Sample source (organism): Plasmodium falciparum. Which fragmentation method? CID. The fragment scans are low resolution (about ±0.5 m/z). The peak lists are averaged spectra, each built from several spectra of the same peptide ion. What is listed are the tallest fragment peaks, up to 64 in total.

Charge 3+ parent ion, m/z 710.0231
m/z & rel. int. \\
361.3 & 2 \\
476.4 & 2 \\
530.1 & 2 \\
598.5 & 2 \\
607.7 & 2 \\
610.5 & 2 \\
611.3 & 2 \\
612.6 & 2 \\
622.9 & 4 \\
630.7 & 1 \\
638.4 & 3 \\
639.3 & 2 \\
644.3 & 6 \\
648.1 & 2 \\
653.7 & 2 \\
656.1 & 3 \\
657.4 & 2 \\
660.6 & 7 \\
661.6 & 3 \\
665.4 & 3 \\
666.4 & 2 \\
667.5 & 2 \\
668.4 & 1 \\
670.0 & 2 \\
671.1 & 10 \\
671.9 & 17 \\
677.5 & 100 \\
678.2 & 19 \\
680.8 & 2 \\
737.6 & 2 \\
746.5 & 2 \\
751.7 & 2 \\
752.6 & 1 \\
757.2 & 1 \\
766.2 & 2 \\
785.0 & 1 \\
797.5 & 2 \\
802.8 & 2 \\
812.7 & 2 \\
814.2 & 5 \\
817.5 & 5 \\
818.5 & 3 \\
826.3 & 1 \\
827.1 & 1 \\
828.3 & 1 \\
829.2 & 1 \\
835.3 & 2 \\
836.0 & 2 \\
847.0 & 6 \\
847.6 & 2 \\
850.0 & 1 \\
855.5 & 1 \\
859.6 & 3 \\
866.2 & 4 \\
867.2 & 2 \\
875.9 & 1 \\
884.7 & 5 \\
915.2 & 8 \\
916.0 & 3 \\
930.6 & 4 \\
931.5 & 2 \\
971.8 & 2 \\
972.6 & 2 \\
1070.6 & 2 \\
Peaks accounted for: y3 +VSR at 361.3, y7 at 817.5, y8 +L at 930.6, y11^2+ +GEK at 622.9, b5 at 638.4, b9 at 1070.6, b9-H3PO4 at 972.6, parent-H3PO4^3+ at 677.5, y7 M+1 at 818.5, y8 M+1 at 931.5
Leading candidate: RIS(ph)SNVFGEKLNNLDVSR
Estimated confidence: toss-up, 50%
Close rivals: RISS(ph)NVFGEKLNNLDVSR, toss-up, 50%